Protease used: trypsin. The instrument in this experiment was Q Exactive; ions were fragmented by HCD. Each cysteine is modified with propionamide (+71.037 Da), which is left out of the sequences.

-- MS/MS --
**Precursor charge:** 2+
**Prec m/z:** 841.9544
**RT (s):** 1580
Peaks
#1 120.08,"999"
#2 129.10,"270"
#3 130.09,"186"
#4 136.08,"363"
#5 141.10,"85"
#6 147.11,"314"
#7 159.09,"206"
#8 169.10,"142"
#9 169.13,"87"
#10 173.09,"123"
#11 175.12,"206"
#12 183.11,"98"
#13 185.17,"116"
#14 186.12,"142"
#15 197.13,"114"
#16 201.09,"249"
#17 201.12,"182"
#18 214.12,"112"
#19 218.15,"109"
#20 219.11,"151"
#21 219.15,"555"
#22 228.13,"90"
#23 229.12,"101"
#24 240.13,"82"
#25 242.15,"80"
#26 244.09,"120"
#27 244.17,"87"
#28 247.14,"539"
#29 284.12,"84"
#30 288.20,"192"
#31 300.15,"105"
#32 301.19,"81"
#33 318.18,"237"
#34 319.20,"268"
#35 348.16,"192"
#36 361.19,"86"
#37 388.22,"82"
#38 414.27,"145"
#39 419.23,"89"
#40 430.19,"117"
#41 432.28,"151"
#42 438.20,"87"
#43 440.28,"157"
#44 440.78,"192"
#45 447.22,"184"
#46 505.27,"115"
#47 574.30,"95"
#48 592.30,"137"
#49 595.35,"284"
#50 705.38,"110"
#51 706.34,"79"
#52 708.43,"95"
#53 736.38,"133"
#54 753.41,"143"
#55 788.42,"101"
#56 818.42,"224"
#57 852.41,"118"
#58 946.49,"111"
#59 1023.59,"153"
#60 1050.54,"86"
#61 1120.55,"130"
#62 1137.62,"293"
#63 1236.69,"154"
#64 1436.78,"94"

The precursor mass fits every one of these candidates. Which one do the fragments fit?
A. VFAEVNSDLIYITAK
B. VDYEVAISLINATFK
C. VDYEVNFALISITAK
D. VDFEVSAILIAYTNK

A, VFAEVNSDLIYITAK. Matched ions (b and y): 12 for A, 1 for B, 4 for C and 1 for D.

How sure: confident
Peak identities: 120.08 = F immonium, 129.10 = y1-H2O, 130.09 = y1-NH3, 136.08 = Y immonium, 147.11 = y1, 173.09 = int(TA), 186.12 = int(VN-CO), 201.09 = int(AE), 201.12 = y2-NH3, 214.12 = int(VN), 218.15 = y2, 219.11 = int(FA), 219.15 = a2, 229.12 = int(EV), 247.14 = b2, 300.15 = int(AEV), 301.19 = y3-H2O, 318.18 = b3, 319.20 = y3, 348.16 = int(FAE), 414.27 = y4-H2O, 419.23 = a4, 432.28 = y4, 447.22 = b4, 505.27 = int(DLIY), 595.35 = y5, 708.43 = y6, 1137.62 = y10, 1236.69 = y11, 1436.78 = y13